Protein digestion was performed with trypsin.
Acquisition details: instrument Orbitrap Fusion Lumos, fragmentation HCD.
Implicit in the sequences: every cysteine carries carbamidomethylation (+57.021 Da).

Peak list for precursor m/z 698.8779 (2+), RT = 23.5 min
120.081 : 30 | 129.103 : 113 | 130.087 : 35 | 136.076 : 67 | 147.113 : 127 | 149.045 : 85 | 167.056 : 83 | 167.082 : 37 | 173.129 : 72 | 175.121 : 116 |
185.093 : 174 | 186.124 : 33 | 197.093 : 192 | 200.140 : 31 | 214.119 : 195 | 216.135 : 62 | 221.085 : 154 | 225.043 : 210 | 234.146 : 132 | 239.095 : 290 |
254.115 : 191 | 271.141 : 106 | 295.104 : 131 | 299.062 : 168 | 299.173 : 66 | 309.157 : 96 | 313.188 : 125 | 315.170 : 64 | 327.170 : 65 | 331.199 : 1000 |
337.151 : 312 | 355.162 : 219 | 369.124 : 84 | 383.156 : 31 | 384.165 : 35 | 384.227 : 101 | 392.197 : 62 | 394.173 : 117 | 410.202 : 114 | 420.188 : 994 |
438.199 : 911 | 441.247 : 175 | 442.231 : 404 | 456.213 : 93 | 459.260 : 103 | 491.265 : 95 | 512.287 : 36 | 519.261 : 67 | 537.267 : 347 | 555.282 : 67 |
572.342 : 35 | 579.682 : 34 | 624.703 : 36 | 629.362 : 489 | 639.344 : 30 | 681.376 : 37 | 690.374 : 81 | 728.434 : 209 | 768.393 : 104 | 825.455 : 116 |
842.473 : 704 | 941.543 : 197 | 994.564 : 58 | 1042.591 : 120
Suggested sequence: no confident match
Neutral mass: 1395.741 Da